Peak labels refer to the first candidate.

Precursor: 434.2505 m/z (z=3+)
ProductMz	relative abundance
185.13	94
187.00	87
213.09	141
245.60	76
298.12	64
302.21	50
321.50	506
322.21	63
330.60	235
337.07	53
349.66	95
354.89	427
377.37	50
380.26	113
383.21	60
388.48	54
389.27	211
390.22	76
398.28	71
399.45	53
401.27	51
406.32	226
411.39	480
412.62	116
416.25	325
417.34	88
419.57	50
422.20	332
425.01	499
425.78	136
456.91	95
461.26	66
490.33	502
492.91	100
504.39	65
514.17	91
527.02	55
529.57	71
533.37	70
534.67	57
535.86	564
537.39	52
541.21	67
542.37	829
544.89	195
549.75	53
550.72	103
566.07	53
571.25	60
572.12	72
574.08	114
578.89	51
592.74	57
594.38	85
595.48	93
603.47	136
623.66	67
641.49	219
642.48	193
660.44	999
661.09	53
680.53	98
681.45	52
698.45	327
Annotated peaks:
- a2, 185.13
- b2, 213.09
- b6++, 321.50
- b7++, 349.66
- y7++, 380.26
- y3, 389.27
- y3 M+1, 390.22
- b8++, 406.32
- b9++, 456.91
- y4, 490.33
- b5, 542.37
- y10++, 544.89
- y5, 603.47
- b6, 641.49
- y6, 660.44
- b7, 698.45
Match: VIAEEVGLTLEK (0.99)
Modifications: none | Elemental formula: C58H101N13O20 | Calculated monoisotopic mass: 1299.7286 Da | Mass error: +0.8 ppm | Share of listed intensity explained: 45% | Precursor neutral mass: 1299.730 Da | Order not fixed by the main ion series: V1-I2, A3-E5, L10-K12

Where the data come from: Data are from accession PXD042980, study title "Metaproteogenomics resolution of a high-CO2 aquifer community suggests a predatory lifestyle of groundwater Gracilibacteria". Filter protein extraction (SDS, sonication, TCA precipitation), SDS-PAGE with ten gel slices per lane, in-gel trypsin digestion; C18 nanoLC (82 min gradient) on LTQ Orbitrap Elite, CID top 20 DDA. Conditions of this sample: organism: groundwater microbial community; material: filtered groundwater biomass; setting: high-CO2 cold-water geyser groundwater; extract: SDS protein extract, in-gel tryptic digest. Peptides were produced with trypsin as the protease. Measured on LTQ Orbitrap Elite (CID). MS2 resolution: low (0.5 m/z tolerance).